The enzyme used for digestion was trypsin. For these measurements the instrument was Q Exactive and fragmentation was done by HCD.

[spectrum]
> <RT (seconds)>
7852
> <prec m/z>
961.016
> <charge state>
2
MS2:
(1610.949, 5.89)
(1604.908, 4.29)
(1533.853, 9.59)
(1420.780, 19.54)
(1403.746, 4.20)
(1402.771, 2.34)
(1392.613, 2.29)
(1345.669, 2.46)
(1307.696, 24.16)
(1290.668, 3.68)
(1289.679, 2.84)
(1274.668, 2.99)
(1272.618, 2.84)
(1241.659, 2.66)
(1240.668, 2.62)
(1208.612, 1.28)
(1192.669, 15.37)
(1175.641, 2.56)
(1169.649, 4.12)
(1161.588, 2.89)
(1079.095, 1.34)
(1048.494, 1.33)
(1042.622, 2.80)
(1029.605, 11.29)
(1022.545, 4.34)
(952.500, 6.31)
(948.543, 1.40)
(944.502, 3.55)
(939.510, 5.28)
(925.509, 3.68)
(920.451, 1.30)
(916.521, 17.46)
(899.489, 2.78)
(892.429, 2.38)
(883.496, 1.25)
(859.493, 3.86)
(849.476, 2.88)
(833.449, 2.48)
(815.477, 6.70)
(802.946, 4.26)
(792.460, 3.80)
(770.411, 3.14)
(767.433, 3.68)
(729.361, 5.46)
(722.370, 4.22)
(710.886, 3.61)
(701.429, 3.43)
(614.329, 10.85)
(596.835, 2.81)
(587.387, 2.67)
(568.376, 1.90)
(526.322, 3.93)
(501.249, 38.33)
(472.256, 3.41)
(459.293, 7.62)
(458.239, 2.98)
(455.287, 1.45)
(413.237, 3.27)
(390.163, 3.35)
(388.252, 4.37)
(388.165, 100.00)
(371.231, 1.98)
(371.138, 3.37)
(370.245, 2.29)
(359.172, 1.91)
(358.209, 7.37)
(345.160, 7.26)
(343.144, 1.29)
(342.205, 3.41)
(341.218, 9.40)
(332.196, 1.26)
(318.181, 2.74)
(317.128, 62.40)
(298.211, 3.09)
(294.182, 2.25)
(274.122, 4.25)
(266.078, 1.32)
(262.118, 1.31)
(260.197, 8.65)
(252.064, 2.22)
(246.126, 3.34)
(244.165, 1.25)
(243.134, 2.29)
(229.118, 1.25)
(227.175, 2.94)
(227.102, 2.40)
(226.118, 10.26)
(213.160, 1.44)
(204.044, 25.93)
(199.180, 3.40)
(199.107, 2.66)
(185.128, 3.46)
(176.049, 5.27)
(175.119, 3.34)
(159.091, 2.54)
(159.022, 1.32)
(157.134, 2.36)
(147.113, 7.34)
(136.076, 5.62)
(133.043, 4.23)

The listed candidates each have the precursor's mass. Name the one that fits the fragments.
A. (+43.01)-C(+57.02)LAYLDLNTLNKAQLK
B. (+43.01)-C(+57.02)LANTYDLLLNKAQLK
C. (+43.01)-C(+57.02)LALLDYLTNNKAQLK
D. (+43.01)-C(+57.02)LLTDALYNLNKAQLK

It is C, (+43.01)-C(+57.02)LALLDYLTNNKAQLK.

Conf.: 90%
Assignments: 147.113 y1; 260.197 y2; 388.252 y3; 459.293 y4; 587.387 y5; 701.429 y6; 815.477 y7; 916.521 y8; 1029.605 y9; 1192.669 y10; 596.835 y10(2+); 1307.696 y11; 1420.780 y12; 710.886 y12(2+); 1533.853 y13; 767.433 y13(2+); 1604.908 y14; 802.946 y14(2+); 859.493 y15(2+); 204.044 b1; 317.128 b2; 388.165 b3; 501.249 b4; 614.329 b5; 729.361 b6; 892.429 b7; 370.245 y3-H2O; 371.231 y3-NH3; 899.489 y8-NH3; 1175.641 y10-NH3; 1289.679 y11-H2O; 1290.668 y11-NH3; 1402.771 y12-H2O; 1403.746 y12-NH3; 176.049 a1; 952.500 precursor-NH3(2+); 157.134 int. LA-CO; 185.128 int. LA; 199.180 int. LL-CO; 227.175 int. LL; 229.118 int. LD; 298.211 int. LAL; 413.237 int. ALLD; 133.043 immonium C(cam); 136.076 immonium Y